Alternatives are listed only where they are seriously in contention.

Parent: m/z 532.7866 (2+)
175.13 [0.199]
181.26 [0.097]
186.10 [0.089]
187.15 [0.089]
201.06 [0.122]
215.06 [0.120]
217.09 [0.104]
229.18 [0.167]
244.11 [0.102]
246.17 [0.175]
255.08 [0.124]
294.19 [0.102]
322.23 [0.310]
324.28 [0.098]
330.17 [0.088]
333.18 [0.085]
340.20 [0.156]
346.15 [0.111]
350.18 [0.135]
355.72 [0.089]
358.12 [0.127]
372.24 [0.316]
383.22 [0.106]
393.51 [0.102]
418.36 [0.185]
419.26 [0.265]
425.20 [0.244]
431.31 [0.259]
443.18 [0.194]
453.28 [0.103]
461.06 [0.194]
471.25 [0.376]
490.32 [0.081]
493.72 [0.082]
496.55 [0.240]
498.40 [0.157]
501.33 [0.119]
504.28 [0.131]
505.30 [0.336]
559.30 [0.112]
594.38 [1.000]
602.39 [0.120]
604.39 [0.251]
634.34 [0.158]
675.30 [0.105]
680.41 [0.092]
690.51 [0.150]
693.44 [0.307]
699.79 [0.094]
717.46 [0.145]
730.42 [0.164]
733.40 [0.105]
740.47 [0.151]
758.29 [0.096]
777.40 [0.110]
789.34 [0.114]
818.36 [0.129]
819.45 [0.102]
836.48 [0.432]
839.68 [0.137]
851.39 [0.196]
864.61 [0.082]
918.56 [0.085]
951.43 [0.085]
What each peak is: 246.17: y2 +VK, 431.31: y4 +AN, 594.38: y5 +Y, 693.44: y6 +V, 836.48: y7 +E[Methyl], 951.43: y8 +D, 229.18: b2 +LD, 372.24: b3 +E[Methyl], 471.25: b4 +V, 634.34: b5 +Y, 918.56: b8 +ANV, 453.28: b4-H2O
Ranked matches:
1. LDE[Methyl]VYANVK (90%)
Modifications: methylation on E3
Calculated monoisotopic mass: 1063.5550 Da
Measured neutral mass: 1063.559 Da

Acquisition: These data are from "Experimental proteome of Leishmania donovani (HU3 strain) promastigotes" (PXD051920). The specimen is from Leishmania donovani. Sample conditions: strain: HU3; material: promastigote cells; time: mid-logarithmic growth phase; medium: RPMI with 10% fetal bovine serum and hemin. Protease: trypsin. Tandem mass spectra were obtained on LTQ Orbitrap Velos. Fragments were measured at unit resolution, so match them within 0.5 m/z.